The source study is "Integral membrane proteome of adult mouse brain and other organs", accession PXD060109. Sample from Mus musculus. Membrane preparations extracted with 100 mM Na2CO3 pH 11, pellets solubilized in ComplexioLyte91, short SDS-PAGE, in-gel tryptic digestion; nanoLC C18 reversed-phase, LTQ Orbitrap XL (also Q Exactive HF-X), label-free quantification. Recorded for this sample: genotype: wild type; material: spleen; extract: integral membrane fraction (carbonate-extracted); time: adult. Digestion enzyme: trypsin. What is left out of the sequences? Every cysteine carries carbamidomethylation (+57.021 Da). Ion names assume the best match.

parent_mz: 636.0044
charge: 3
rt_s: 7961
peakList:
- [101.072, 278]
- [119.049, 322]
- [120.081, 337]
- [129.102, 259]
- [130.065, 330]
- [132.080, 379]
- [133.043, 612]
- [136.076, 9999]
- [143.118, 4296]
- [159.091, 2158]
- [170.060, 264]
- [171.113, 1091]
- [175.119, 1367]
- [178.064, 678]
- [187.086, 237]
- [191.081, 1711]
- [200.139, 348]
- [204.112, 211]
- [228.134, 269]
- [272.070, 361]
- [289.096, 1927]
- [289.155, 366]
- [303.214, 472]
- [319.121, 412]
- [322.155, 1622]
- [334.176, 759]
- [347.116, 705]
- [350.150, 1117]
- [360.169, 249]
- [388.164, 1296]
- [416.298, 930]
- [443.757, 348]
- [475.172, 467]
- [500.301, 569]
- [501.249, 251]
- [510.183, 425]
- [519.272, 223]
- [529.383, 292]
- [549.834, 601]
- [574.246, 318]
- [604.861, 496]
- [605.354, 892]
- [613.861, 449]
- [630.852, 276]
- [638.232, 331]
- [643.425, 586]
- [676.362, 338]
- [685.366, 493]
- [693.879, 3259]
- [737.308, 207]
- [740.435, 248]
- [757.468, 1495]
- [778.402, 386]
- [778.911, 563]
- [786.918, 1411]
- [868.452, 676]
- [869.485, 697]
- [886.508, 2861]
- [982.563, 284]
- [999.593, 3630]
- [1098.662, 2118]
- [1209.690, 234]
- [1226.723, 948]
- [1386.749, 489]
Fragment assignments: {"y1": 175.12, "y2": 303.21, "y3": 416.30, "y4": 529.38, "y5": 643.43, "y6": 757.47, "y7": 886.51, "y7^2+": 443.76, "y8": 999.59, "y8^2+": 500.30, "y9": 1098.66, "y9^2+": 549.83, "y10": 1226.72, "y10^2+": 613.86, "y11": 1386.75, "y11^2+": 693.88, "y12^2+": 786.92, "y13^2+": 868.45, "b2": 171.11, "b3": 334.18, "y3-NH3^2+": 200.14, "y6-NH3": 740.44, "y7-NH3": 869.49, "y8-NH3": 982.56, "y10-NH3": 1209.69, "y10-H2O^2+": 604.86, "y10-NH3^2+": 605.35, "y11-NH3^2+": 685.37, "y12-NH3^2+": 778.40, "a2": 143.12, "int(QV)": 228.13, "int(CQ)": 289.10, "int(WC-CO)": 319.12, "int(YW-CO)": 322.16, "int(WC)": 347.12, "int(YW)": 350.15, "int(CQV)": 388.16, "int(WCQ)": 475.17, "int(CQVI)": 501.25, "int(YWC)": 510.18, "int(WCQV)": 574.25, "immonium Q": 101.07, "immonium C(cam)": 133.04, "immonium Y": 136.08, "immonium W": 159.09}
Peptide: GLYWCQVIENNILKR
Posterior probability: 99%
Next best: nothing close
Modifications: only the fixed ones
Formula: C86H136N24O23S
Calculated monoisotopic mass: 1904.9931 Da
Share of listed intensity explained: 88%
Observed mass: 1904.991 Da
Residues the ladder does not order: G1-L2